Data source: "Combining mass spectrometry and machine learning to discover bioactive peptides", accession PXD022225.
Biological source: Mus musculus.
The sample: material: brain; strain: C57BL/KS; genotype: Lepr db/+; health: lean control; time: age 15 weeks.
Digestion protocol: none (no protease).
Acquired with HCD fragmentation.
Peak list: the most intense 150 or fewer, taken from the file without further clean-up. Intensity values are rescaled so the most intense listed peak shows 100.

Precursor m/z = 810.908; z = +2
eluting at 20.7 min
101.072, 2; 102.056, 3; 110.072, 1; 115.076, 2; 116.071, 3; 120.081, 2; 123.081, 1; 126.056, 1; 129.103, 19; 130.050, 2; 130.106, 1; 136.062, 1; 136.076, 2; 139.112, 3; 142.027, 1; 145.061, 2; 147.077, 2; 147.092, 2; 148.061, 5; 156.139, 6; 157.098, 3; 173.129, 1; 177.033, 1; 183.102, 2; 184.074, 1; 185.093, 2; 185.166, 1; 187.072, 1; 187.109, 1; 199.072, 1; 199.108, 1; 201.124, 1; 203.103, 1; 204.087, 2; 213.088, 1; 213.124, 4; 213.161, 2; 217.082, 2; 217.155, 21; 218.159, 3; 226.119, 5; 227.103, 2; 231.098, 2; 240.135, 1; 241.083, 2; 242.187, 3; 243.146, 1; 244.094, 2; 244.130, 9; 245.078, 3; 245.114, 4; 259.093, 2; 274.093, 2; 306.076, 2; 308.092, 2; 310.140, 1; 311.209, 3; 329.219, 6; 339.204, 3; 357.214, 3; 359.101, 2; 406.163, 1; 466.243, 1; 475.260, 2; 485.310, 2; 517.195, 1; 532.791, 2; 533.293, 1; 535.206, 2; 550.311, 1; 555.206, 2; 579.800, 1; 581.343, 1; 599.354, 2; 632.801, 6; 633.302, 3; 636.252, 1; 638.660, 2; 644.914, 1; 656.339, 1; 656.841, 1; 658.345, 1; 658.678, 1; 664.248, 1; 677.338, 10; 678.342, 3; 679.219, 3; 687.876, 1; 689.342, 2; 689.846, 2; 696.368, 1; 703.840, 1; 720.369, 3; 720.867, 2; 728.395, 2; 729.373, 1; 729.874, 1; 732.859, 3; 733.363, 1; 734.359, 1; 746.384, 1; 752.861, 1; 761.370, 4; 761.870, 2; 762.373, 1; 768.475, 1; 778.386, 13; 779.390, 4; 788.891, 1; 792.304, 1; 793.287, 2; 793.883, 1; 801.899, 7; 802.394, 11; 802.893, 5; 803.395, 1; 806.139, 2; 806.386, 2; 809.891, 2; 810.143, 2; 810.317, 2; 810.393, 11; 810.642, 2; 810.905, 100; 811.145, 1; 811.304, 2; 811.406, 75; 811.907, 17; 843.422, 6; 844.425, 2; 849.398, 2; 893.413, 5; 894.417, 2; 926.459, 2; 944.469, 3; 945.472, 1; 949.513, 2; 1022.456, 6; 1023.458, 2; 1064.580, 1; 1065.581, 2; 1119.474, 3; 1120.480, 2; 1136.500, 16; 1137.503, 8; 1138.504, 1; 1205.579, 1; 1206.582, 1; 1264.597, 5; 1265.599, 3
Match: VGSLKNEDTPNRQY (confidence 0.99)
Calculated monoisotopic mass: 1619.7903 Da; Share of listed intensity explained: 71%; Cleavages seen: 12 of 13; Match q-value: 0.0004; Precursor neutral mass: 1619.801 Da; Residues whose order the peaks leave open: P10-N11
Ions assigned: 310.140 (y2) | 466.243 (y3) | 677.338 (y5) | 778.386 (y6) | 893.413 (y7) | 1022.456 (y8) | 1136.500 (y9) | 1264.597 (y10) | 632.801 (y10++) | 689.342 (y11++) | 732.859 (y12++) | 761.370 (y13++) | 157.098 (b2) | 244.130 (b3) | 357.214 (b4) | 485.310 (b5) | 599.354 (b6) | 728.395 (b7) | 843.422 (b8) | 944.469 (b9) | 656.339 (b12++) | 720.369 (b13++) | 1119.474 (y9-NH3) | 752.861 (y13-NH3++) | 226.119 (b3-H2O) | 339.204 (b4-H2O) | 581.343 (b6-H2O) | 926.459 (b9-H2O) | 129.103 (a2) | 329.219 (a4) | 801.899 (prec-H2O++) | 802.394 (prec-NH3++) | 810.905 (prec++) | 145.061 (int. GS) | 173.129 (int. SL-CO) | 199.072 (int. DT-H2O) | 199.108 (int. TP) | 201.124 (int. SL) | 217.082 (int. DT) | 242.187 (int. LK) | 243.146 (int. KN) | 244.094 (int. NE) | 245.078 (int. ED) | 101.072 (Imm-Q) | 102.056 (Imm-E) | 136.076 (Imm-Y) | 130.106 (a2 iso1) | 633.302 (y10++ iso1) | 656.841 (b12++ iso1) | 678.342 (y5 iso1) | 689.846 (y11++ iso1) | 720.867 (b13++ iso1) | 733.363 (y12++ iso1) | 761.870 (y13++ iso1) | 762.373 (y13++ iso2) | 779.390 (y6 iso1) | 802.893 (prec-NH3++ iso1) | 803.395 (prec-NH3++ iso2) | 811.406 (prec++ iso1) | 811.907 (prec++ iso2) | 844.425 (b8 iso1) | 894.417 (y7 iso1) | 945.472 (b9 iso1) | 1023.458 (y8 iso1) | 1120.480 (y9-NH3 iso1) | 1137.503 (y9 iso1) | 1138.504 (y9 iso2) | 1265.599 (y10 iso1)